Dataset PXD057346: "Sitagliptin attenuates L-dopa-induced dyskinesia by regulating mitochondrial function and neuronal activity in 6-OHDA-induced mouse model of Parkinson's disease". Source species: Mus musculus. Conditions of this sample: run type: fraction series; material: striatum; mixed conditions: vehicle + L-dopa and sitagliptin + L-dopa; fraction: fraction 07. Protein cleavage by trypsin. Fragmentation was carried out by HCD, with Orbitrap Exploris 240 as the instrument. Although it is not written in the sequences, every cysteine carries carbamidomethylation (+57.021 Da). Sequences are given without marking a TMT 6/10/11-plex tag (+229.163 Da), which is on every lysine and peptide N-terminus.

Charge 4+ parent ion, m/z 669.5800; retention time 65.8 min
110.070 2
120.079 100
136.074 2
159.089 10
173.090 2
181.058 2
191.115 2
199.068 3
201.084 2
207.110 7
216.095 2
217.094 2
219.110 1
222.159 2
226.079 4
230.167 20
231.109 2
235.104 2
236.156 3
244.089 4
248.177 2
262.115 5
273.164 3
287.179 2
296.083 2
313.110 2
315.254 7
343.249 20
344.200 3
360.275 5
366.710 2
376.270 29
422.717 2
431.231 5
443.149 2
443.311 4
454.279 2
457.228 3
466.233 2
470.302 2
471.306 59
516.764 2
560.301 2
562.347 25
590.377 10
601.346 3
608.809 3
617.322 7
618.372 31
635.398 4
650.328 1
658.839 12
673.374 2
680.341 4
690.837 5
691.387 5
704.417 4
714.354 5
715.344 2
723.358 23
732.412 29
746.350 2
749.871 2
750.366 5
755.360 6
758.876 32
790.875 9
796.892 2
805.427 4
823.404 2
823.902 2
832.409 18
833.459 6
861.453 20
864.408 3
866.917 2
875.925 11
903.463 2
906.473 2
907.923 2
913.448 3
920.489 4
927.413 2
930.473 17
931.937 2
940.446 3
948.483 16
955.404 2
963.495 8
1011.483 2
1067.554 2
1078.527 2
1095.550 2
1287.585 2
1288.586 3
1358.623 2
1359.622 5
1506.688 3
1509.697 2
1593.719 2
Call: IQFNESFAEM(ox)NRGTNEWK (prob. 0.99)
Modified residues: oxidation on M10; Formula: C112[13C]8H181N29[15N]2O36S; Mass error: -11.4 ppm; Backbone bonds with an ion: 17 of 17; Taxon: Mus musculus; Observed mass: 2674.291 Da
Interpreted peaks: {"120.079": "immonium F", "159.089": "immonium W", "173.090": "int AE-CO", "191.115": "int FA-CO", "201.084": "int AE", "207.110": "int SF-CO", "216.095": "int TN", "217.094": "int SF-H2O", "219.110": "int FA", "226.079": "int NE-H2O", "230.167": "whole tag", "235.104": "int SF", "244.089": "int NE", "262.115": "int FN", "273.164": "y2-NH3^2", "315.254": "a1", "343.249": "b1", "376.270": "y1", "443.311": "a2", "454.279": "b2-NH3", "471.306": "b2", "560.301": "y7^2", "562.347": "y2", "590.377": "a3", "601.346": "b3-NH3", "608.809": "y8-NH3^2", "617.322": "y8^2", "618.372": "b3", "658.839": "y9-CH4SO^2", "673.374": "y3-H2O", "690.837": "y9^2", "691.387": "y3", "704.417": "a4", "723.358": "y10-CH4SO^2", "732.412": "b4", "746.350": "y10-H2O^2", "755.360": "y10^2", "758.876": "y11-CH4SO^2", "790.875": "y11^2", "805.427": "y4", "832.409": "y12-CH4SO^2", "833.459": "a5", "861.453": "b5", "864.408": "y12^2", "875.925": "y13-CH4SO^2", "906.473": "y5", "907.923": "y13^2", "920.489": "a6", "930.473": "b6-H2O", "948.483": "b6", "963.495": "y6", "1067.554": "a7", "1078.527": "b7-NH3", "1095.550": "b7", "1509.697": "y10"}